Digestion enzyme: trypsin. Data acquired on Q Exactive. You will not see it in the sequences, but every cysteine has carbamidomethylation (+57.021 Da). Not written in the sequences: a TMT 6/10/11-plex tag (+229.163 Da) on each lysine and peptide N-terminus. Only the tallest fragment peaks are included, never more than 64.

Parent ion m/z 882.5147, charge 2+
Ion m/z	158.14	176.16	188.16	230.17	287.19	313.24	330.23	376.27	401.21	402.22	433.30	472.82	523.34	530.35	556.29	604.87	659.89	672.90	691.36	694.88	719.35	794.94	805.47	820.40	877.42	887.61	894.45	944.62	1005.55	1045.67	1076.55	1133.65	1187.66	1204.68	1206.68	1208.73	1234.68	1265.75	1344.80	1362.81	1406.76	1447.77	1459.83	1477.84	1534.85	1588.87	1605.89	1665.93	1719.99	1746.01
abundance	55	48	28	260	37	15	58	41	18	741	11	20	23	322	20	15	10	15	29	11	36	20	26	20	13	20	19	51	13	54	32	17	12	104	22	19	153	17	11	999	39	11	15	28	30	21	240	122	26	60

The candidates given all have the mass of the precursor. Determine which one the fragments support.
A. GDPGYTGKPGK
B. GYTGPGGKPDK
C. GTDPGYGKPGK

Choice A (GDPGYTGKPGK).

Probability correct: 99%
Fragment assignments: {"tag ion": 230.17, "b1": 287.19, "y1": 376.27, "b2": 402.22, "y2": 433.30, "y5^2": 472.82, "y6^2": 523.34, "y3": 530.35, "b4": 556.29, "y7^2": 604.87, "y9-H2O^2": 672.90, "a5": 691.36, "b10^2": 694.88, "b5": 719.35, "b6": 820.40, "b7": 877.42, "y4": 887.61, "y5": 944.62, "y6": 1045.67, "a8": 1206.68, "y7": 1208.73, "b8": 1234.68, "y8": 1265.75, "y9-H2O": 1344.80, "y9": 1362.81, "y10-H2O": 1459.83, "y10": 1477.84}